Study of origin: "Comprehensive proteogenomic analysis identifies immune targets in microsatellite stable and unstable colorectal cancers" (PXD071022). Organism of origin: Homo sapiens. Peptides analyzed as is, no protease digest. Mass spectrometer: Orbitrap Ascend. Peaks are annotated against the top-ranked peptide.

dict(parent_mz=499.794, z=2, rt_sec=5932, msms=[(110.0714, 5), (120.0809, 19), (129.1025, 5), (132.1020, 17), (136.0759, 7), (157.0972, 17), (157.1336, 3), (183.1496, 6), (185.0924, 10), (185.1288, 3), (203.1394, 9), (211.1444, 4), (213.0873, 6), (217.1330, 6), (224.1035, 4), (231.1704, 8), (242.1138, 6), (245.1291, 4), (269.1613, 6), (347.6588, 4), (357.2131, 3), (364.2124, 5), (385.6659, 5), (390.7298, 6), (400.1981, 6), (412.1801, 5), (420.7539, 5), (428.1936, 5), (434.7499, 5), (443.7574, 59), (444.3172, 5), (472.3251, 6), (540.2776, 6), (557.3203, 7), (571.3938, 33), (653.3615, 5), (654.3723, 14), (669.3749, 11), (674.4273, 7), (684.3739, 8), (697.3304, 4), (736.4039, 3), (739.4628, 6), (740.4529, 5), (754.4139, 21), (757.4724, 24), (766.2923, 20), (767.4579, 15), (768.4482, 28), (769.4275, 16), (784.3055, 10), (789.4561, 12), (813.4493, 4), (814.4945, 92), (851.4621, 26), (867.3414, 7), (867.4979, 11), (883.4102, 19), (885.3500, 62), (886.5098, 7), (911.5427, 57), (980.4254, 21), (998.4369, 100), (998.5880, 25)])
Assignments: 132.1020: y1 +L | 203.1394: y2 +A | 472.3251: y4 +RL | 571.3938: y5 +V | 757.4724: y6 +W | 814.4945: y7 +G | 911.5427: y8 +P | 185.0924: b2 +SP | 242.1138: b3 +G | 428.1936: b4 +W | 185.1288: y2-H2O | 740.4529: y6-NH3 | 224.1035: b3-H2O | 157.0972: a2 | 400.1981: a4
Possible identities:
* SPGWVRLAL, probability 99%
Modified residues: none | Explained intensity: 31% | Bonds covered: 7 of 8 | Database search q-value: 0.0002 | Organism: Homo sapiens | Observed mass: 997.573 Da
Likely interfering peptide: FPTIGDVHL/2 at m/z 499.77, with 245.1291: b2 | 269.1613: y2 | 540.2776: y5 | 653.3615: y6 | 754.4139: y7 | 851.4621: y8